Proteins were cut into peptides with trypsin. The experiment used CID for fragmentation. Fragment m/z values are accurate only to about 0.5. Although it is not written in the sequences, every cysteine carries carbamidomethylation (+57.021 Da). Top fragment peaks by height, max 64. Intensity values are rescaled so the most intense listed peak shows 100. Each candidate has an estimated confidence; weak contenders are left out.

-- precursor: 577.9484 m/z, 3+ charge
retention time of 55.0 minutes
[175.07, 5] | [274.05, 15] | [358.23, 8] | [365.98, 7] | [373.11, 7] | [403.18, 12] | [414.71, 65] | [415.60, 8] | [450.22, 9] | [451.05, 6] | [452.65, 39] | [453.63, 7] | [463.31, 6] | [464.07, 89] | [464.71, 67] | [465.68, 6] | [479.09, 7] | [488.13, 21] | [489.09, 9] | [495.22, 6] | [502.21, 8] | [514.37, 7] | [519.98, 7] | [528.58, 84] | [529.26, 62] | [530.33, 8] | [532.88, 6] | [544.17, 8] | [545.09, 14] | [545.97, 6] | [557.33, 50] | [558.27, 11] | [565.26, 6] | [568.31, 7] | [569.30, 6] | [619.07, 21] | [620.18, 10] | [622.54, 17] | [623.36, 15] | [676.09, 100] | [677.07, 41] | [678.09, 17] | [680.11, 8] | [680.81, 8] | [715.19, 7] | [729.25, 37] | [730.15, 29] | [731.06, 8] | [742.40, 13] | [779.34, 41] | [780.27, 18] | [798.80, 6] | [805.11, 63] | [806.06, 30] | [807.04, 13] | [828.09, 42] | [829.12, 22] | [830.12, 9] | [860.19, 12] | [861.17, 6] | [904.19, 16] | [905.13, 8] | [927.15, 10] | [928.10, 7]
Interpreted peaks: y1 = 175.07, y2 = 274.05, y3 = 373.11, y4 = 488.13, y5 = 619.07, y6 = 676.09, y7 = 805.11, y7^2+ = 403.18, y8 = 904.19, y8^2+ = 452.65, y9^2+ = 502.21, b4 = 544.17, b6 = 729.25, b7 = 828.09, b7^2+ = 414.71, b8 = 927.15, b8^2+ = 464.07, b9^2+ = 528.58, b10^2+ = 557.33, b11^2+ = 622.54, b12^2+ = 680.11, b14^2+ = 779.34, y4 isotope = 489.09, y5 isotope = 620.18, y6 isotope = 677.07, y7 isotope = 806.06, b7 isotope = 829.12, y8 isotope = 905.13, b8 isotope = 928.10
Peptide call: HCVFGQVVEGMDVVR
Confidence: 0.99
Could also be: nothing close
Chemical formula: C74H118N22O22S2
Calculated monoisotopic mass: 1730.8232 Da
Bond coverage: 10 of 14
Measured neutral mass: 1730.823 Da